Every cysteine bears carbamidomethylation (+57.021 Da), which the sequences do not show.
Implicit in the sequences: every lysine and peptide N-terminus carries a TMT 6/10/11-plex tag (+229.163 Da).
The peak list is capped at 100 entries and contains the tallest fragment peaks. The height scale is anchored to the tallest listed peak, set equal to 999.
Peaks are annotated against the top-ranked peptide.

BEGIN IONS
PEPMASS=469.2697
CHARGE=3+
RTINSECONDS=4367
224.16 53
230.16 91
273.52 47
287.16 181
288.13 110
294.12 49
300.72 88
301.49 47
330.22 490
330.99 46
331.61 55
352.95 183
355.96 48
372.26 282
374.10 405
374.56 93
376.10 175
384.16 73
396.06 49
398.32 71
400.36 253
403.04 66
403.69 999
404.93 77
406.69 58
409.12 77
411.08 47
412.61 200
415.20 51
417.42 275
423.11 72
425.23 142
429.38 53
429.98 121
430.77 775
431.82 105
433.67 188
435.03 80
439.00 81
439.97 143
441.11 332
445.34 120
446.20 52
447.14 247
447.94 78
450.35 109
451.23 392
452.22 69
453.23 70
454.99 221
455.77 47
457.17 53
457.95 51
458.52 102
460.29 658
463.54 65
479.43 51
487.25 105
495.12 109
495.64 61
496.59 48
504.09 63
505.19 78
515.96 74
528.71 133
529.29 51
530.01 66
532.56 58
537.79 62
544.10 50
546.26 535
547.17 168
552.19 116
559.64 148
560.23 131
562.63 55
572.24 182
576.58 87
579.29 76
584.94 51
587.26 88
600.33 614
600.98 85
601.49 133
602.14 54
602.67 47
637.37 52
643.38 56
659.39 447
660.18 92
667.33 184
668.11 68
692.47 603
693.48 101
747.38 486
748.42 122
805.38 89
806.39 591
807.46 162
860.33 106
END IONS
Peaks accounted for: 546.26: y4+, 659.39: y5+, 330.22: y5++, 806.39: y6+, 403.69: y6++, 460.29: y7++, 487.25: b3+, 600.33: b4+, 747.38: b5+, 374.10: b5++, 430.77: b6++, 560.23: b8++, 529.29: y4-NH3+, 547.17: y4+ iso1, 748.42: b5+ iso1, 807.46: y6+ iso1
Putative IDs: {"ADAIFIEELR": "high"}
PTMs: only the fixed ones
Calculated mass: 1404.7816 Da
Explained intensity: 42%
Bond coverage: 5 of 9
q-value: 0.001

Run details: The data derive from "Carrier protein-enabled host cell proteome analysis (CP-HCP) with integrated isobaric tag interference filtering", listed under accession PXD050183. The specimen is from Escherichia coli. Digest: trypsin. Instrument = Orbitrap Fusion; fragmentation = CID. MS2 resolution: low (0.5 m/z tolerance).